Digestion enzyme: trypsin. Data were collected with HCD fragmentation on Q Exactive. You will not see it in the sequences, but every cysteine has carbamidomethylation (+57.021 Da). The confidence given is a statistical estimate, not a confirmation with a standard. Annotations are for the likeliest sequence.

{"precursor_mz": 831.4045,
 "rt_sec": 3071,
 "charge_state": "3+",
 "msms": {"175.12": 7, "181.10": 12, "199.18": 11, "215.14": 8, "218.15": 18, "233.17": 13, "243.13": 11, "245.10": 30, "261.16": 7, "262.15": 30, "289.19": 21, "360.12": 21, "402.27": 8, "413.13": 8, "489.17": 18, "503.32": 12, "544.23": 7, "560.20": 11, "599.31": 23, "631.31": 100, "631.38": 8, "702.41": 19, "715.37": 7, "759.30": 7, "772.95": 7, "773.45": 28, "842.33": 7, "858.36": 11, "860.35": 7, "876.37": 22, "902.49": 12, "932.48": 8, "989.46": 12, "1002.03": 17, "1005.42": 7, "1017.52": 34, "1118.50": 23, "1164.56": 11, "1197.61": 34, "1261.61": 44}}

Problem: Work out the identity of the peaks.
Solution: 218.15 [y2+], 289.19 [y3+], 402.27 [y4+], 503.32 [y5+], 631.38 [y6+], 702.41 [y7+], 773.45 [y8+], 902.49 [y9+], 1017.52 [y10+], 1164.56 [y11+], 1261.61 [y12+], 631.31 [y12++], 261.16 [b2+], 876.37 [b8+], 989.46 [b9+], 1118.50 [b10+], 1197.61 [y12-CH4SO+], 599.31 [y12-CH4SO++], 858.36 [b8-H2O+], 233.17 [a2+], 215.14 [internal TL], 243.13 [internal LE], 245.10 [internal PM[Oxidation]], 360.12 [internal PM[Oxidation]D], 489.17 [internal PM[Oxidation]DE], 560.20 [internal PM[Oxidation]DEA]

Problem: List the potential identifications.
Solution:
  LFGQEDDALEIPM[Oxidation]DEAAQTLAAK (99%)